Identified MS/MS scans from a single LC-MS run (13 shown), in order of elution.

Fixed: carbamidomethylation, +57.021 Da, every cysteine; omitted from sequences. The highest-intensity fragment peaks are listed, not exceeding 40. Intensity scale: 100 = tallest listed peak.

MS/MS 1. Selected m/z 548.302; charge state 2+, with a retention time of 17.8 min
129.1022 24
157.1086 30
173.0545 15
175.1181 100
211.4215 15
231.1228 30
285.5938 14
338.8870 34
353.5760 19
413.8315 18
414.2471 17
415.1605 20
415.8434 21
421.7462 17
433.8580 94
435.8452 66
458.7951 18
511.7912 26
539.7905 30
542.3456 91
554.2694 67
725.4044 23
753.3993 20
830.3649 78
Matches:
1) RPQGDKAPAR - 90%
Mods: none
Intensity explained: 43%
Bonds covered: 4 of 9
Precursor neutral mass: 1094.589 Da
Assignments:
175.1181 → y1+
414.2471 → y4+
542.3456 → y5+
554.2694 → b5+
753.3993 → b7+
157.1086 → y1-H2O+
725.4044 → a7+
539.7905 → precursor-NH3++

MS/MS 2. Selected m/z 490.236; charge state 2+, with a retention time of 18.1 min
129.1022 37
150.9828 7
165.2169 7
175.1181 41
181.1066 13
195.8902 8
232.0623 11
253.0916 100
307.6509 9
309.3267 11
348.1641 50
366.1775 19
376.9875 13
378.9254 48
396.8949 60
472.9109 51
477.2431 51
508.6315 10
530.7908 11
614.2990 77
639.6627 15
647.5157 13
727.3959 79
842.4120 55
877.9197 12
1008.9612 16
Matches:
1) HDLHGTGSR - 99%
Mods: none
Intensity explained: 58%
Bonds covered: 5 of 8
Precursor neutral mass: 978.457 Da
Assignments:
175.1181 → y1+
477.2431 → y5+
614.2990 → y6+
307.6509 → y6++
727.3959 → y7+
842.4120 → y8+
253.0916 → b2+
366.1775 → b3+
348.1641 → b3-H2O+

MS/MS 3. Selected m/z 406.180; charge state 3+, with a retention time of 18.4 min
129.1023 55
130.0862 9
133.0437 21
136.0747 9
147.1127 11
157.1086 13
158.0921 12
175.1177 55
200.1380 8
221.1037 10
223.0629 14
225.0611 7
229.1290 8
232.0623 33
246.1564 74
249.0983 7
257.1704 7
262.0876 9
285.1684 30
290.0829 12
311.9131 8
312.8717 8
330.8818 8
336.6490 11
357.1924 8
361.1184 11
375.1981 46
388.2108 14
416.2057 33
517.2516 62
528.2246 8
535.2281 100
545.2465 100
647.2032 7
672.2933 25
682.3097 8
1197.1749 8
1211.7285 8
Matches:
1) RQMEHCEAR - 99%
Mods: only the fixed ones
Intensity explained: 76%
Bonds covered: 7 of 8
Precursor neutral mass: 1215.518 Da
Assignments:
175.1177 → y1+
246.1564 → y2+
375.1981 → y3+
535.2281 → y4+
672.2933 → y5+
336.6490 → y5++
285.1684 → b2+
416.2057 → b3+
545.2465 → b4+
682.3097 → b5+
157.1086 → y1-H2O+
158.0921 → y1-NH3+
229.1290 → y2-NH3+
357.1924 → y3-H2O+
528.2246 → b4-NH3+
257.1704 → a2+
388.2108 → a3+
517.2516 → a4+
262.0876 → int. CE-CO
290.0829 → int. CE
361.1184 → int. CEA
133.0437 → immonium C(cam)

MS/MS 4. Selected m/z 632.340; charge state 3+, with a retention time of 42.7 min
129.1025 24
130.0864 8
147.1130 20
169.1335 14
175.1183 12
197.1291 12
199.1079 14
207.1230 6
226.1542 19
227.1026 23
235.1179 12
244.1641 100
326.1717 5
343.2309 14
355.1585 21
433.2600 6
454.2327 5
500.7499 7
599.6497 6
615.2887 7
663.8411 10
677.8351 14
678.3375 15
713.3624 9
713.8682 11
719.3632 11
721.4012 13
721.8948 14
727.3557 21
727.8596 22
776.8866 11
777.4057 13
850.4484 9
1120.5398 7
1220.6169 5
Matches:
1) VPEQPQRPASEPHVVPK - 90%
Mods: none
Intensity explained: 70%
Bonds covered: 7 of 16
Precursor neutral mass: 1893.998 Da
Assignments:
147.1130 → y1+
244.1641 → y2+
343.2309 → y3+
721.4012 → y13++
197.1291 → b2+
326.1717 → b3+
454.2327 → b4+
727.3557 → b13++
776.8866 → b14++
129.1025 → y1-H2O+
130.0864 → y1-NH3+
226.1542 → y2-H2O+
169.1335 → a2+
199.1079 → int. PE-CO
207.1230 → int. PH-CO
227.1026 → int. PE
235.1179 → int. PH
355.1585 → int. PEQ
727.8596 → b13++ 13C

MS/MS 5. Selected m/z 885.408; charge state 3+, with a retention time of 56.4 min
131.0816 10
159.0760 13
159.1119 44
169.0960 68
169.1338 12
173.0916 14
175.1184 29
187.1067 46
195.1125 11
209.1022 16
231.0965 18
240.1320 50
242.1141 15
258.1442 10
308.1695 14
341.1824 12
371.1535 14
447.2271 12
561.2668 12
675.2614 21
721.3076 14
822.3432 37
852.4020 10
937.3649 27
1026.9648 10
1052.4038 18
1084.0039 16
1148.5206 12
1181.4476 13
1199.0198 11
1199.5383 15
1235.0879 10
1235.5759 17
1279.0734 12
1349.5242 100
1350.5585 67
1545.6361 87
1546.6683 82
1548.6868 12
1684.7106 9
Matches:
1) VSATENSLVAHPVPAEDDTCNSQGR - 99%
Mods: only the fixed ones
Intensity explained: 72%
Bonds covered: 15 of 24
Precursor neutral mass: 2653.202 Da
Assignments:
175.1184 → y1+
447.2271 → y4+
561.2668 → y5+
721.3076 → y6+
822.3432 → y7+
937.3649 → y8+
1052.4038 → y9+
1181.4476 → y10+
1349.5242 → y12+
675.2614 → y12++
1545.6361 → y14+
1026.9648 → y19++
1084.0039 → y20++
1148.5206 → y21++
1199.0198 → y22++
187.1067 → b2+
258.1442 → b3+
169.0960 → b2-H2O+
240.1320 → b3-H2O+
341.1824 → b4-H2O+
159.1119 → a2+
131.0816 → int. SA-CO
159.0760 → int. SA
173.0916 → int. AT
209.1022 → int. AH
231.0965 → int. TE
308.1695 → int. VAH

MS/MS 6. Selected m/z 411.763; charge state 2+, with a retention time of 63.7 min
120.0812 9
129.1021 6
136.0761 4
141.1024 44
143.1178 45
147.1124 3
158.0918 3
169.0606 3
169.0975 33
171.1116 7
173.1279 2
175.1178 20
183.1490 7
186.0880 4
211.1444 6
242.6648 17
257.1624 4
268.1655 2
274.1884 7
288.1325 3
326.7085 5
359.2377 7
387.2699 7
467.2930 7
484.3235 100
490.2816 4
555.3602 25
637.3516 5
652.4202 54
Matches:
1) GLPAPIVR - 99%
Mods: none
Intensity explained: 88%
Bonds covered: 6 of 7
Precursor neutral mass: 821.511 Da
Assignments:
175.1178 → y1+
274.1884 → y2+
387.2699 → y3+
484.3235 → y4+
242.6648 → y4++
555.3602 → y5+
652.4202 → y6+
326.7085 → y6++
171.1116 → b2+
268.1655 → b3+
158.0918 → y1-NH3+
257.1624 → y2-NH3+
467.2930 → y4-NH3+
143.1178 → a2+
141.1024 → int. PA-CO
169.0975 → int. PA
183.1490 → int. LP-CO
211.1444 → int. LP

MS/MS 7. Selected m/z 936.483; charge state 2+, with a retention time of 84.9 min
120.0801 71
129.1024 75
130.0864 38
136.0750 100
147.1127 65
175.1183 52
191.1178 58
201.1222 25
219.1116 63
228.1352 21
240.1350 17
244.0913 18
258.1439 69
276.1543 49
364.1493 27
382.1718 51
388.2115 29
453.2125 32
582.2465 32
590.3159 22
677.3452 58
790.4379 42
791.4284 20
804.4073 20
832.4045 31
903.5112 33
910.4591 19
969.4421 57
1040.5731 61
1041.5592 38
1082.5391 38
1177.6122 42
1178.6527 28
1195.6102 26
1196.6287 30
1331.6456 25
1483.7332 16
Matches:
1) AFYAELHHIISSNLEK - 99%
Mods: none
Intensity explained: 82%
Bonds covered: 13 of 15
Precursor neutral mass: 1870.951 Da
Assignments:
147.1127 → y1+
276.1543 → y2+
590.3159 → y5+
677.3452 → y6+
790.4379 → y7+
903.5112 → y8+
1040.5731 → y9+
1177.6122 → y10+
219.1116 → b2+
382.1718 → b3+
453.2125 → b4+
582.2465 → b5+
832.4045 → b7+
969.4421 → b8+
1082.5391 → b9+
1195.6102 → b10+
1483.7332 → b13+
129.1024 → y1-H2O+
130.0864 → y1-NH3+
258.1439 → y2-H2O+
191.1178 → a2+
804.4073 → a7+
201.1222 → int. IS
228.1352 → int. NL
364.1493 → int. YAE
120.0801 → immonium F
136.0750 → immonium Y

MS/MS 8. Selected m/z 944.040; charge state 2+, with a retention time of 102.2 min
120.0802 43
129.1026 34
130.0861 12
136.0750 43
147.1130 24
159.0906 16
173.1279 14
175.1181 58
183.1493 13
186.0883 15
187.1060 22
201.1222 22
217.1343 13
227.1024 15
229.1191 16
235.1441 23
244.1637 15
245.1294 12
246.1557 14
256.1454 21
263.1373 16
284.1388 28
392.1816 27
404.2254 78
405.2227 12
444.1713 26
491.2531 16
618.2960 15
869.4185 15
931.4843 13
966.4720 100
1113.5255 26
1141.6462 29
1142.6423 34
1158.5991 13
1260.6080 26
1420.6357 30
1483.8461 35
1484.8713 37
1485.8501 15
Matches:
1) VYEVVRPLVSLLDTQR - 90%
Mods: none
Intensity explained: 36%
Bonds covered: 7 of 15
Precursor neutral mass: 1886.065 Da
Assignments:
175.1181 → y1+
404.2254 → y3+
1141.6462 → y10+
263.1373 → b2+
392.1816 → b3+
491.2531 → b4+
1142.6423 → b10+
1483.8461 → b13+
245.1294 → b2-H2O+
235.1441 → a2+
136.0750 → immonium Y

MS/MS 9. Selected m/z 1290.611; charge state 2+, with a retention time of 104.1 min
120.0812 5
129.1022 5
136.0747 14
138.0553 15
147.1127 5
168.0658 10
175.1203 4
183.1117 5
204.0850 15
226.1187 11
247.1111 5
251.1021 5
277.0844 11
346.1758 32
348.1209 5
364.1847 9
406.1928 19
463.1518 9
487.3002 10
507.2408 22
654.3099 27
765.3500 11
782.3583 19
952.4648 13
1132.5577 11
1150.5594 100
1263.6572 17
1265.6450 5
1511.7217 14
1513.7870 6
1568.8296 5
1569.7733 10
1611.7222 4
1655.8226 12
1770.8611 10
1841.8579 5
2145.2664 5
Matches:
1) YSLVM(ox)EADSGTFLPTGLQFTGSDK - 99%
Mods: oxidation on M5
Intensity explained: 76%
Bonds covered: 13 of 23
Precursor neutral mass: 2579.207 Da
Assignments:
147.1127 → y1+
406.1928 → y4+
507.2408 → y5+
654.3099 → y6+
782.3583 → y7+
952.4648 → y9+
1150.5594 → y11+
1263.6572 → y12+
1655.8226 → y16+
1770.8611 → y17+
1841.8579 → y18+
251.1021 → b2+
364.1847 → b3+
129.1022 → y1-H2O+
765.3500 → y7-NH3+
1132.5577 → y11-H2O+
346.1758 → b3-H2O+
247.1111 → int. VM(ox)
277.0844 → int. M(ox)E
348.1209 → int. M(ox)EA
463.1518 → int. M(ox)EAD
120.0812 → immonium F
136.0747 → immonium Y

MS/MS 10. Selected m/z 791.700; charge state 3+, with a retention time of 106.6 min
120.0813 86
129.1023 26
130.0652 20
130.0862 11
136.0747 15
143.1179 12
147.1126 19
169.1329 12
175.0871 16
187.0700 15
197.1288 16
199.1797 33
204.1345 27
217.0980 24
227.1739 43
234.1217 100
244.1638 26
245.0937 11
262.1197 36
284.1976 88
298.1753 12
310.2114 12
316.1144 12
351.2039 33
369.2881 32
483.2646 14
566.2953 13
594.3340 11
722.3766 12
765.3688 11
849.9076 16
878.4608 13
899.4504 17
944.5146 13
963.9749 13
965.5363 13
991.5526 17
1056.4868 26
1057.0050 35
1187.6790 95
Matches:
1) NFGEEVDDENLRELFSQFGK - 90%
Mods: none
Intensity explained: 35%
Bonds covered: 5 of 19
Precursor neutral mass: 2372.078 Da
Assignments:
147.1126 → y1+
204.1345 → y2+
351.2039 → y3+
566.2953 → y5+
262.1197 → b2+
129.1023 → y1-H2O+
130.0862 → y1-NH3+
245.0937 → b2-NH3+
234.1217 → a2+
316.1144 → int. GEE
120.0813 → immonium F

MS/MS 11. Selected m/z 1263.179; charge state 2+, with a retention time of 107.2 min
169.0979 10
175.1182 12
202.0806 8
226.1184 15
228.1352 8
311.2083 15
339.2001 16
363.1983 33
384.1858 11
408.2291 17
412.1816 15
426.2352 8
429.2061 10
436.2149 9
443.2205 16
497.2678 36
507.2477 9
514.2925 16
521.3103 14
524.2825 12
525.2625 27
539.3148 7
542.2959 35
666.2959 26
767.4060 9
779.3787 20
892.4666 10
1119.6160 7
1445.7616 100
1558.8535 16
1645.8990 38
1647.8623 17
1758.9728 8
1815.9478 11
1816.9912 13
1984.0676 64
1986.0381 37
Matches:
1) VGASNLPAGISLPASANLLLSTDSTR - 99%
Mods: none
Intensity explained: 72%
Bonds covered: 14 of 25
Precursor neutral mass: 2524.343 Da
Assignments:
175.1182 → y1+
363.1983 → y3+
666.2959 → y6+
779.3787 → y7+
892.4666 → y8+
1119.6160 → y10+
1445.7616 → y14+
1558.8535 → y15+
1645.8990 → y16+
1758.9728 → y17+
1815.9478 → y18+
1984.0676 → y20+
228.1352 → b3+
429.2061 → b5+
542.2959 → b6+
767.4060 → b9+
412.1816 → b5-NH3+
524.2825 → b6-H2O+
525.2625 → b6-NH3+
169.0979 → int. PA
202.0806 → int. SN
226.1184 → int. PAG
339.2001 → int. LPAG
426.2352 → int. PAGIS
539.3148 → int. PAGISL

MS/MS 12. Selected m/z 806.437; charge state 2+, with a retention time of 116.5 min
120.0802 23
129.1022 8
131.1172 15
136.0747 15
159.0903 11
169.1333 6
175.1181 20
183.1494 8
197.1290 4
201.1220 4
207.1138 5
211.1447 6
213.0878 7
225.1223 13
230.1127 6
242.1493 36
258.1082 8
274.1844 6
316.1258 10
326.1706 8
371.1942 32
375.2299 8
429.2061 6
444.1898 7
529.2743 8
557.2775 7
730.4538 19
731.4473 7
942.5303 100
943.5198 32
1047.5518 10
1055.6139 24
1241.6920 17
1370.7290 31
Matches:
1) LQEWLPDLLETVR - 99%
Mods: none
Intensity explained: 73%
Bonds covered: 8 of 12
Precursor neutral mass: 1610.859 Da
Assignments:
175.1181 → y1+
274.1844 → y2+
375.2299 → y3+
730.4538 → y6+
942.5303 → y8+
1055.6139 → y9+
1241.6920 → y10+
1370.7290 → y11+
242.1493 → b2+
371.1942 → b3+
557.2775 → b4+
225.1223 → b2-NH3+
529.2743 → a4+
183.1494 → int. LP-CO
201.1220 → int. TV
211.1447 → int. LP
213.0878 → int. PD
230.1127 → int. QE-CO
258.1082 → int. QE
326.1706 → int. LPD
444.1898 → int. QEW
159.0903 → immonium W

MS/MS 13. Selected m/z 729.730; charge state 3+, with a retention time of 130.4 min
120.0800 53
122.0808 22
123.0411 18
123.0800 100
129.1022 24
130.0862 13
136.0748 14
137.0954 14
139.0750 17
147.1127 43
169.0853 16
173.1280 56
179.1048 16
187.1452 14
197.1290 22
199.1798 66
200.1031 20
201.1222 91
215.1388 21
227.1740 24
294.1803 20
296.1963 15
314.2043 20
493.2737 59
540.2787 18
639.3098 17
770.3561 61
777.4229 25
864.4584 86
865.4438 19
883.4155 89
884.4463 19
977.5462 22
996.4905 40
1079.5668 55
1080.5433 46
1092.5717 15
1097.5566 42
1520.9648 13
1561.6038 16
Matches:
1) SVVHSEMIITLLSNAVAQFK - 90%
Mods: none
Intensity explained: 40%
Bonds covered: 9 of 19
Precursor neutral mass: 2186.168 Da
Assignments:
147.1127 → y1+
294.1803 → y2+
493.2737 → y4+
777.4229 → y7+
864.4584 → y8+
977.5462 → y9+
639.3098 → b6+
770.3561 → b7+
1097.5566 → b10+
129.1022 → y1-H2O+
130.0862 → y1-NH3+
1079.5668 → b10-H2O+
540.2787 → b10-H2O++
120.0800 → immonium F

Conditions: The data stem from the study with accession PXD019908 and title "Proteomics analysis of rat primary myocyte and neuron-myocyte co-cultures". Origin (species): Rattus norvegicus. The proteins were cleaved with trypsin. The peptides were measured on Q Exactive.